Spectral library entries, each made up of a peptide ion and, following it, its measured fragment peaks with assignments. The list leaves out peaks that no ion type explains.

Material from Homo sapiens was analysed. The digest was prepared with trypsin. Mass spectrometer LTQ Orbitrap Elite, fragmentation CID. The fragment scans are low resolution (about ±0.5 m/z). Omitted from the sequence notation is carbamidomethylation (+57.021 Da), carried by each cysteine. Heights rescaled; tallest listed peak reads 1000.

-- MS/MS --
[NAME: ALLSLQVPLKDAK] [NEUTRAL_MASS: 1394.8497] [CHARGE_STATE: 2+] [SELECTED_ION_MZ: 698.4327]
Product m/z	Abund	annotation
298.2	93	b3
367.2	211	b4-H2O
386.0	142	y7++
606.4	802	y11++
653.6	79	y6-H2O
671.3	787	y6
725.5	115	b7
770.6	657	y7
881.7	351	y8-NH3
898.8	239	y8
994.7	248	y9-NH3
1011.6	248	y9
1045.6	409	b10-H2O
1098.7	310	y10
1178.8	1000	b11
1211.9	150	y11
1249.7	120	b12
Reliability: 99%